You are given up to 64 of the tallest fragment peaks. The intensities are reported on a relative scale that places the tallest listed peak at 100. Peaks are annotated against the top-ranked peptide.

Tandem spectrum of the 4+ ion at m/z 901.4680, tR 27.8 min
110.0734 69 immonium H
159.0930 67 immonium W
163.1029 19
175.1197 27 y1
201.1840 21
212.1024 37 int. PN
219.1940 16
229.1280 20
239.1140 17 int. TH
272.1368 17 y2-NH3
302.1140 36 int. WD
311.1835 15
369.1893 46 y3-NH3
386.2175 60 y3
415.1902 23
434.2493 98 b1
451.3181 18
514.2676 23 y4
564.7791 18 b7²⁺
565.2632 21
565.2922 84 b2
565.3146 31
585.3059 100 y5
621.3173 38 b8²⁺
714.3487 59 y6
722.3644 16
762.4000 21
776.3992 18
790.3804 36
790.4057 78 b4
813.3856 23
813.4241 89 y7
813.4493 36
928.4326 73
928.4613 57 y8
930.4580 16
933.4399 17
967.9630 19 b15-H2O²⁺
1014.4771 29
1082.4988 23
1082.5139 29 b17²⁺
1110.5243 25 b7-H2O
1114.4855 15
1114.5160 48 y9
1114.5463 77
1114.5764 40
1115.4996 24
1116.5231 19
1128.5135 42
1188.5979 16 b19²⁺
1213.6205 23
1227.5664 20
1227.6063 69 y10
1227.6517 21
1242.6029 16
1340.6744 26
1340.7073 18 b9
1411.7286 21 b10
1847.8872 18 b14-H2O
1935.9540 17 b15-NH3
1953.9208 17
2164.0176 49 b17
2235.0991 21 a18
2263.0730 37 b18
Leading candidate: (itraq8)-EMPQHSNIVATHTDSPNVLIWDVEAQPNR
Assignment confidence: 99%
Formula: C149[13C]7H244N45[15N]O50S
Precursor error: +14.9 ppm
Explained intensity: 63%
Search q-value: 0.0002
Neutral mass: 3601.843 Da

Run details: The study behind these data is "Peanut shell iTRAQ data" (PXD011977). Source species: Arachis hypogaea. Sample conditions: run type: fraction series; material: shell; extract: high-pH reversed-phase peptide fraction; itraq channels: mixed treatment conditions. Digestion was done with trypsin. Instrument = TripleTOF 5600.